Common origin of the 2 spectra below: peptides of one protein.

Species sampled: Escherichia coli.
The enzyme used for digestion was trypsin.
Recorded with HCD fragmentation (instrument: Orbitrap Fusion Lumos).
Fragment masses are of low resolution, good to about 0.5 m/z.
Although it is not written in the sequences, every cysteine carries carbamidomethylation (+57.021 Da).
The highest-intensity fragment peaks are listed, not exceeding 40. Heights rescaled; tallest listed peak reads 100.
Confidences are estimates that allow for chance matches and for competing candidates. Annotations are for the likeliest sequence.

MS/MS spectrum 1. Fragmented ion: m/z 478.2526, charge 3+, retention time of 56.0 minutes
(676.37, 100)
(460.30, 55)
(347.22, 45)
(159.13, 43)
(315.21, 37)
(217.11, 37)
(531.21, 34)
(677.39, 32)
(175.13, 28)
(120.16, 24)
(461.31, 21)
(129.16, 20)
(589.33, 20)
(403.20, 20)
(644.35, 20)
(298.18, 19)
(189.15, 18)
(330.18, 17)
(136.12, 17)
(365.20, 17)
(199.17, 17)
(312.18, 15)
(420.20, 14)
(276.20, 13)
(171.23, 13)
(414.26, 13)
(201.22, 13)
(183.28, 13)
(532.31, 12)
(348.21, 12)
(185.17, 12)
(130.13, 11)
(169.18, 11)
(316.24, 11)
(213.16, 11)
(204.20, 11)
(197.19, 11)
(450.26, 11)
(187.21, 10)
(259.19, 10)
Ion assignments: 175.13 = y1 +R | 276.20 = y2 +T | 347.22 = y3 +A | 460.30 = y4 +I | 589.33 = y5 +E | 676.37 = y6 +S | 217.11 = b2 +TD | 403.20 = b3 +W | 531.21 = b4 +Q | 644.35 = b5 +I | 259.19 = y2-NH3 | 189.15 = a2 | 159.13 = imm(W) | 461.31 = y4 M+1 | 532.31 = b4 M+1 | 677.39 = y6 M+1
What it could be:
1. TDWQIISEIATR (99%)

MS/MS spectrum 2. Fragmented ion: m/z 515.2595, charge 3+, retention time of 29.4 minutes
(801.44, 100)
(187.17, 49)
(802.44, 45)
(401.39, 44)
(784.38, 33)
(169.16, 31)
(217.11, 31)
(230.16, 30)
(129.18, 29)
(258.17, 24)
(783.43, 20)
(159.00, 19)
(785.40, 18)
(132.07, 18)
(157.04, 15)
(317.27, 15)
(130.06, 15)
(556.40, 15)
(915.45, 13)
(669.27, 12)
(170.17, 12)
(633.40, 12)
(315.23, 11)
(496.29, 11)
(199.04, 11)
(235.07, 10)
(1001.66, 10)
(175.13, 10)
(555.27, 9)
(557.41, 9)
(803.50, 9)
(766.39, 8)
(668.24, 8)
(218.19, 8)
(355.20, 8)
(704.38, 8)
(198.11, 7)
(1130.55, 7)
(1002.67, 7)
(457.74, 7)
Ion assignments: 175.13 = y1 +R | 198.11 = y3(2+) +GY | 496.29 = y4 +T | 633.40 = y5 +H | 317.27 = y5(2+) | 704.38 = y6 +A | 801.44 = y7 +P | 401.39 = y7(2+) | 457.74 = y8(2+) +L | 1001.66 = y9 +S | 1130.55 = y10 +E | 258.17 = b2 +AW | 315.23 = b3 +G | 783.43 = y7-H2O | 784.38 = y7-NH3 | 230.16 = a2 | 159.00 = imm(W) | 785.40 = y7-NH3 M+1 | 802.44 = y7 M+1 | 1002.67 = y9 M+1
What it could be:
1. AWGVESLPAHTGYR (99%)

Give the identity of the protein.
Formate dehydrogenase H (fdhF, P07658).

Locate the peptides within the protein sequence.
AWGVESLPAHTGYR (369-382), TDWQIISEIATR (477-488).

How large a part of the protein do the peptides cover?
They cover 4% of the protein, 26 of its 715 residues.